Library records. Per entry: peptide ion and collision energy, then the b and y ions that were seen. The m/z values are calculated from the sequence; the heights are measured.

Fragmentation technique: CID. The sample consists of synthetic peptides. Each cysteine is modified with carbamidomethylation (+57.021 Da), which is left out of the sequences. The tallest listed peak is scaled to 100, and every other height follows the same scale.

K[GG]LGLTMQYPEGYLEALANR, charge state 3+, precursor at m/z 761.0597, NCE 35
289.162 : 8 [y2];
314.195 : 1 [b5^2];
356.229 : 3 [b2];
360.199 : 24 [y3];
379.715 : 1 [b6^2];
393.727 : 2 [y7^2];
443.744 : 2 [b7^2];
473.283 : 22 [y4];
475.259 : 2 [y8^2];
503.769 : 3 [y9^2];
525.276 : 7 [b8^2];
526.335 : 11 [b4];
544.320 : 27 [y5];
573.802 : 3 [b9^2];
616.817 : 100 [y11^2];
627.382 : 6 [b5];
638.324 : 5 [b10^2];
666.834 : 7 [b11^2];
673.363 : 35 [y6];
698.349 : 16 [y12^2];
748.366 : 11 [b12^2];
786.447 : 24 [y7];
804.908 : 9 [b13^2];
827.898 : 4 [y14^2];
869.429 : 20 [b14^2];
878.422 : 6 [y15^2];
886.482 : 22 [b7];
904.948 : 19 [b15^2];
949.510 : 6 [y8];
961.490 : 23 [b16^2];
963.475 : 2 [y17^2];
997.009 : 17 [b17^2];
1006.532 : 11 [y9];
1020.017 : 2 [y18^2];
1049.545 : 35 [b8];
1054.030 : 1 [b18^2];
1135.574 : 3 [y10];
1232.627 : 20 [y11];
1275.640 : 1 [b10];
1332.662 : 1 [b11];
1395.690 : 1 [y12];
1495.725 : 1 [b12]

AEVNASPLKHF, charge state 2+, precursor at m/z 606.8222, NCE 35
201.087 : 14 [b2];
300.155 : 9 [b3];
303.145 : 30 [y2];
400.227 : 2 [y7^2];
414.198 : 10 [b4];
431.240 : 8 [y3];
455.753 : 3 [b9^2];
457.248 : 17 [y8^2];
485.235 : 14 [b5];
506.782 : 100 [y9^2];
524.283 : 44 [b10^2];
544.324 : 6 [y4];
571.304 : 13 [y10^2];
572.267 : 14 [b6];
641.377 : 39 [y5];
728.409 : 35 [y6];
782.404 : 5 [b8];
799.446 : 21 [y7];
910.499 : 8 [b9];
913.489 : 23 [y8];
1012.557 : 8 [y9];
1047.558 : 2 [b10]

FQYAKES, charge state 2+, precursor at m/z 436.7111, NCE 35
217.616 : 3 [y4^2];
235.092 : 1 [y2];
276.134 : 56 [b2];
363.187 : 9 [y3];
384.190 : 4 [b6^2];
510.235 : 3 [b4];
597.288 : 100 [y5];
638.330 : 1 [b5];
725.346 : 2 [y6];
767.372 : 5 [b6]

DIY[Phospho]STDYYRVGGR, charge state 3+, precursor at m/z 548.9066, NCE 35
229.118 : 5 [b2];
272.669 : 1 [y5^2];
289.162 : 1 [y3];
354.201 : 3 [y6^2];
388.230 : 1 [y4];
435.733 : 14 [y7^2];
472.148 : 5 [b3];
493.246 : 8 [y8^2];
559.180 : 1 [b4];
587.286 : 32 [y10^2];
629.245 : 1 [b9^2];
660.228 : 2 [b5];
707.395 : 1 [y6];
708.801 : 100 [y11^2];
775.255 : 1 [b6]

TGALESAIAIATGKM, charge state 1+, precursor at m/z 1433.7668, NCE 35
436.222 : 7 [y4];
472.240 : 5 [b5];
507.260 : 19 [y5];
559.272 : 5 [b6];
620.344 : 53 [y6];
630.309 : 13 [b7];
691.381 : 57 [y7];
743.393 : 39 [b8];
804.465 : 16 [y8];
814.430 : 100 [b9];
875.502 : 12 [y9];
927.515 : 76 [b10];
962.534 : 45 [y10];
998.552 : 32 [b11];
1091.577 : 13 [y11];
1099.599 : 21 [b12];
1156.621 : 13 [b13];
1204.661 : 16 [y12];
1275.698 : 15 [y13];
1284.716 : 24 [b14];
1332.719 : 4 [y14]

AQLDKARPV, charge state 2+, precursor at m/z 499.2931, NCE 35
200.103 : 53 [b2];
215.139 : 22 [y2];
285.690 : 13 [y5^2];
313.187 : 15 [b3];
314.177 : 2 [b6^2];
343.203 : 5 [y6^2];
371.240 : 22 [y3];
392.227 : 10 [b7^2];
399.745 : 83 [y7^2];
428.214 : 20 [b4];
440.754 : 55 [b8^2];
442.277 : 63 [y4];
463.775 : 22 [y8^2];
556.309 : 3 [b5];
570.372 : 57 [y5];
627.346 : 8 [b6];
685.399 : 80 [y6];
783.447 : 33 [b7];
798.483 : 100 [y7];
880.500 : 5 [b8]

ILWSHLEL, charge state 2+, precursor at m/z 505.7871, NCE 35
227.175 : 29 [b2];
261.145 : 3 [y2];
374.229 : 14 [y3];
392.703 : 10 [y6^2];
413.255 : 4 [b3];
440.240 : 42 [b7^2];
449.245 : 23 [y7^2];
511.287 : 2 [y4];
598.320 : 11 [y5];
637.346 : 3 [b5];
750.430 : 8 [b6];
784.399 : 100 [y6];
879.472 : 42 [b7];
897.483 : 7 [y7]

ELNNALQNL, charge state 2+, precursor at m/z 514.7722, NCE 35
243.134 : 9 [b2];
246.145 : 40 [y2];
357.177 : 21 [b3];
374.203 : 67 [y3];
471.220 : 21 [b4];
487.287 : 100 [y4];
542.257 : 58 [b5];
558.325 : 7 [y5];
655.341 : 72 [b6];
672.367 : 7 [y6];
783.400 : 75 [b7];
786.410 : 5 [y7];
897.442 : 37 [b8];
899.495 : 16 [y8]

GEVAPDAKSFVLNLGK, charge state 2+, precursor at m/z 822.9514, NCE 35
286.140 : 11 [b3];
317.218 : 5 [y3];
357.177 : 7 [b4];
431.261 : 8 [y4];
538.827 : 14 [y10^2];
544.345 : 11 [y5];
551.282 : 1 [b11^2];
569.257 : 2 [b6];
596.340 : 3 [y11^2];
607.824 : 1 [b12^2];
640.294 : 4 [b7];
643.414 : 7 [y6];
644.867 : 100 [y12^2];
664.846 : 1 [b13^2];
680.385 : 44 [y13^2];
721.388 : 3 [b14^2];
729.919 : 38 [y14^2];
768.389 : 2 [b8];
790.482 : 10 [y7];
794.441 : 3 [y15^2];
855.421 : 2 [b9];
877.514 : 33 [y8];
1002.489 : 3 [b10];
1005.609 : 16 [y9];
1076.646 : 27 [y10];
1101.557 : 8 [b11];
1191.673 : 6 [y11];
1214.642 : 8 [b12];
1288.726 : 75 [y12];
1328.684 : 6 [b13];
1359.763 : 8 [y13];
1441.769 : 10 [b14];
1498.790 : 3 [b15]